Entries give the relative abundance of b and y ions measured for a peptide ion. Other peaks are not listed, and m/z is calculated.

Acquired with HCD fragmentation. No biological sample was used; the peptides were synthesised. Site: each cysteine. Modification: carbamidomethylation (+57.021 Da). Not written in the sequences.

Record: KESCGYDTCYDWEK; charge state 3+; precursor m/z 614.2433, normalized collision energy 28
147.113:18 y1
258.145:17 b2
276.155:12 y2
345.177:4 b3
370.666:6 y5 2+
420.663:6 b7 2+
450.681:17 y6 2+
462.235:26 y3
471.187:18 b8 2+
501.205:10 y7 2+
505.208:11 b4
551.202:2 b9 2+
562.229:45 b5
577.262:46 y4
690.248:2 b11 2+
725.292:34 b6
740.325:100 y5
783.287:1 b12 2+
840.319:50 b7
847.809:1 b13 2+
900.356:61 y6
941.367:16 b8
1001.403:32 y7
1101.398:7 b9
1116.430:21 y8
1379.488:3 b11

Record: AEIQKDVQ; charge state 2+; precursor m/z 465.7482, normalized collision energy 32
147.076:67 y1
201.087:100 b2
246.145:11 y2
314.171:5 b3
365.708:8 y6 2+
442.230:3 b4
489.267:68 y4
617.325:61 y5
685.352:27 b6
730.409:48 y6
784.420:12 b7

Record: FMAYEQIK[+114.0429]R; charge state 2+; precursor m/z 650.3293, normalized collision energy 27
175.119:11 y1
279.116:37 b2
350.153:30 b3
394.225:2 y5 2+
417.257:14 y2
475.756:7 y6 2+
511.275:16 y7 2+
513.217:3 b4
530.341:10 y3
576.795:10 y8 2+
642.259:2 b5
658.399:30 y4
770.318:2 b6
787.442:48 y5
950.505:54 y6
1021.543:100 y7
1152.583:8 y8

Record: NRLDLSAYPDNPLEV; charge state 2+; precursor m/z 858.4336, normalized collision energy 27
247.129:5 y2
271.151:1 b2
384.235:1 b3
457.266:28 y4
467.243:1 b8 2+
499.262:6 b4
571.309:4 y5
573.283:1 b10 2+
612.346:9 b5
630.304:18 b11 2+
678.831:28 b12 2+
699.378:5 b6
735.373:12 b13 2+
770.416:19 b7
783.388:32 y7
799.894:6 b14 2+
933.479:100 b8
946.452:8 y8
1145.559:10 b10
1259.601:45 b11
1356.654:3 b12
1469.738:10 b13

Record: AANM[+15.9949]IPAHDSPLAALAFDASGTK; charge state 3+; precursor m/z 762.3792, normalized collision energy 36
143.081:13 b2
147.113:18 y1
248.160:12 y2
257.124:29 b3
305.182:29 y3
392.214:44 y4
404.160:41 b4
463.251:53 y5
469.213:4 b9 2+
512.729:11 b10 2+
517.244:13 b5
561.256:29 b11 2+
578.278:40 y6
617.798:17 b12 2+
653.316:11 b13 2+
688.835:2 b14 2+
725.346:77 y7
796.384:100 y8
800.902:6 y16 2+
884.947:8 y18 2+
909.468:36 y9
937.420:5 b9
980.505:32 y10
1024.452:27 b10
1051.542:21 y11
1164.626:6 y12
1234.589:7 b12
1261.679:10 y13
1305.626:5 b13
1348.711:5 y14
1376.663:4 b14
1463.738:4 y15